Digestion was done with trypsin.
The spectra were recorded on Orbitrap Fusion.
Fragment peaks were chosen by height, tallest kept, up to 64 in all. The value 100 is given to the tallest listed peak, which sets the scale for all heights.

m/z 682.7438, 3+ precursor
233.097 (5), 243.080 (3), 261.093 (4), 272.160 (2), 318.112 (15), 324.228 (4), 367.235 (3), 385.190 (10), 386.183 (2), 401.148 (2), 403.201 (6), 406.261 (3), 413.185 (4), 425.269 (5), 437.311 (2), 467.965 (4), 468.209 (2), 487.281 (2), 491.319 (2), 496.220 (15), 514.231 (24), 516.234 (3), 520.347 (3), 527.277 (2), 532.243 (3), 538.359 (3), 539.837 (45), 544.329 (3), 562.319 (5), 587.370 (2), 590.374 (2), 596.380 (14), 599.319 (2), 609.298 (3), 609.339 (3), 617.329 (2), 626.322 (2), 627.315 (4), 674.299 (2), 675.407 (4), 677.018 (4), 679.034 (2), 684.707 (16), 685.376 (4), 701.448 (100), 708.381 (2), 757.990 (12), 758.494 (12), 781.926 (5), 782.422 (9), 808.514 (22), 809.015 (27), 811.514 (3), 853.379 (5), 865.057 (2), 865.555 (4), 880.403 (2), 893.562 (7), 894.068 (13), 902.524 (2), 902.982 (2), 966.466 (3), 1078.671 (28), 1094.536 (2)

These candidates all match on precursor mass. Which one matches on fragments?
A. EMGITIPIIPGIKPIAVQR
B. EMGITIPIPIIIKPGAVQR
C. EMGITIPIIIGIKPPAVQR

A: EMGITIPIIPGIKPIAVQR. Ion matches (b and y): 14 for A, 10 for B and 11 for C.

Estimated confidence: 0.99
Annotated peaks: {"a2+": 233.097, "b2-H2O+": 243.080, "b2+": 261.093, "internal GIT": 272.160, "b3+": 318.112, "internal IPI": 324.228, "internal MGIT": 403.201, "y7++": 406.261, "b4-H2O+": 413.185, "internal IPII": 437.311, "y9++": 491.319, "b5-H2O+": 514.231, "b5+": 532.243, "y10++": 539.837, "y11++": 596.380, "b6-H2O+": 627.315, "y13++": 701.448, "y14++": 757.990, "y14++ M+1": 758.494, "y15++": 808.514, "y15++ M+1": 809.015, "y7+": 811.514, "y16++": 865.057, "y16++ M+1": 865.555, "y17++": 893.562, "y17++ M+1": 894.068, "y10+": 1078.671}